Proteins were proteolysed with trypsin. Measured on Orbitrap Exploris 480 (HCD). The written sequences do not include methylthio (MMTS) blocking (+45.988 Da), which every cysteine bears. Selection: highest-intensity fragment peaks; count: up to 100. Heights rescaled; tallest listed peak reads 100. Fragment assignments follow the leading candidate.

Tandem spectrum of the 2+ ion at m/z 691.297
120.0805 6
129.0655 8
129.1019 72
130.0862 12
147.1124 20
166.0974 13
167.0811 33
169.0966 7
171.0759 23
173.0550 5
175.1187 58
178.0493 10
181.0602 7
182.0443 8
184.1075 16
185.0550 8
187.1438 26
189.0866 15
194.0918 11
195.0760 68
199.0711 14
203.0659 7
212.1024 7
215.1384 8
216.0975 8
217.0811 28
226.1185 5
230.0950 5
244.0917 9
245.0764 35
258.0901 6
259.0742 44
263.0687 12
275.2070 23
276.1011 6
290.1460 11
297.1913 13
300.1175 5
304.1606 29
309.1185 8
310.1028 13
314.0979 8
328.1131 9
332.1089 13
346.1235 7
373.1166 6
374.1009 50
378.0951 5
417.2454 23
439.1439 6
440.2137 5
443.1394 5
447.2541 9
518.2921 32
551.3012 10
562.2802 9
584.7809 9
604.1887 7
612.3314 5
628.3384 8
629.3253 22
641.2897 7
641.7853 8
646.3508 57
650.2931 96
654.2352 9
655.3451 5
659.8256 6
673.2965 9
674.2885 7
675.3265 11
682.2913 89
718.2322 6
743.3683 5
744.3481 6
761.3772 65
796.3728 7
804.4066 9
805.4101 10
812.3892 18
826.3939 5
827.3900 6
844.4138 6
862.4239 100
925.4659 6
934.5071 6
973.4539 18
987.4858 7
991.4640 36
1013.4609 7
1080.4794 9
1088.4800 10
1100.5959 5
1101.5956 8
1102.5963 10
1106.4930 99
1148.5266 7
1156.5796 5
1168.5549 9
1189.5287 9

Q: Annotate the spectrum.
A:
y(1) +R 175.1187
y(2) +E 304.1606
y(3) +I 417.2454
y(4) +T 518.2921
y(5) +Q 646.3508
y(6) +D 761.3772
y(7) +T 862.4239
y(8) +E 991.4640
y(9) +D 1106.4930
b(2) +QM[Oxidation] 276.1011
y(5)-H2O 628.3384
y(5)-NH3 629.3253
y(6)-H2O 743.3683
y(6)-NH3 744.3481
y(7)-H2O 844.4138
y(8)-H2O 973.4539
y(9)-H2O 1088.4800
y(10)-CH4SO 1189.5287
b(2)-CH4SO 212.1024
b(2)-H2O 258.0901
b(2)-NH3 259.0742
b(3)-H2O 373.1166
b(3)-NH3 374.1009
b(5)-NH3 604.1887
b(6)-H2O 718.2322
prec-H2O²⁺ 682.2913
internal-TD-CO 189.0866
internal-TD-H2O 199.0711
internal-DQ-CO 216.0975
internal-TD 217.0811
internal-DQ 244.0917
internal-DE 245.0764
internal-M[Oxidation]D 263.0687
internal-DET-H2O 328.1131
internal-DET 346.1235

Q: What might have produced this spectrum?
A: QM[Oxidation]DETDQTIER
Assignment confidence: very strong
Apparently also in the isolation window: TINEIHAEAEQK (2+, m/z 691.85): y(1) 147.1124, b(2) 215.1384, y(6) 675.3265, y(7) 812.3892, y(8) 925.4659, y(10) 1168.5549